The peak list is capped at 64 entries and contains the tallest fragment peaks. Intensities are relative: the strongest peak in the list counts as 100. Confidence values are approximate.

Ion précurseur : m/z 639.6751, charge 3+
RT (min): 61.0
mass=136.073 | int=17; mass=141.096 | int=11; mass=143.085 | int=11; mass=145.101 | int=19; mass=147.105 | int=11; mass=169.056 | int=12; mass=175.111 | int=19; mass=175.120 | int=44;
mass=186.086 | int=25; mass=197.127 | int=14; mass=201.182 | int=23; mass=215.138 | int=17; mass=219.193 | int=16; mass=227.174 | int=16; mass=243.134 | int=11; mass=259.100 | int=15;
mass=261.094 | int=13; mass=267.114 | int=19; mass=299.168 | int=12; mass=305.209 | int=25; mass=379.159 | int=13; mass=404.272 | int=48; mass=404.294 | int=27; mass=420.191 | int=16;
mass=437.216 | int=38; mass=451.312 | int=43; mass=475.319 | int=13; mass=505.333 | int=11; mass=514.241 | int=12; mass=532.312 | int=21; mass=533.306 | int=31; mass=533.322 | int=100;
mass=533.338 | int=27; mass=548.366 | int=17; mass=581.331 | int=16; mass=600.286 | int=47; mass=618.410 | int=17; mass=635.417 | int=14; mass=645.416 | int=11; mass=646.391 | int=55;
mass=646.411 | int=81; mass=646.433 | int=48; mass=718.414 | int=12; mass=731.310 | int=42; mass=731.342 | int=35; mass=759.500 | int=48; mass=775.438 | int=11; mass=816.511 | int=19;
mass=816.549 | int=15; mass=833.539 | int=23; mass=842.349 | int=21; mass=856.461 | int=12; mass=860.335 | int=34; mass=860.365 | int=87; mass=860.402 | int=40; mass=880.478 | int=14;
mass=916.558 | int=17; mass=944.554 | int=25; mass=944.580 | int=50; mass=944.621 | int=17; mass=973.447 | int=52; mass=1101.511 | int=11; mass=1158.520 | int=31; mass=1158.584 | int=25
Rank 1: [iTRAQ8plex]-VELLGQIEMYFDR (99%)
Elemental formula: C80[13C]7H137N20[15N]O25S
Monoisotopic mass: 1916.0020 Da
Matched intensity: 45%
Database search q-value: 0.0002
Species: Arachis hypogaea
Neutral mass: 1916.003 Da
Peak identities: y1 at 175.120, y3 at 437.216, y4 at 600.286, y5 at 731.310, y6 at 860.365, y7 at 973.447, y8 at 1101.511, y9 at 1158.520, b2 at 533.322, b3 at 646.411, b4 at 759.500, b5 at 816.511, b6 at 944.580, y3-NH3 at 420.191, y6-H2O at 842.349, a2 at 505.333, a3 at 618.410, int EL at 243.134, int EM at 261.094, immonium Y at 136.073

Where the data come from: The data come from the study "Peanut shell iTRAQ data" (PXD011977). The sample material stems from Arachis hypogaea. The sample: run type: fraction series; material: shell; extract: high-pH reversed-phase peptide fraction; itraq channels: mixed treatment conditions. Protein digestion was performed with trypsin. Tandem mass spectra were obtained on TripleTOF 5600.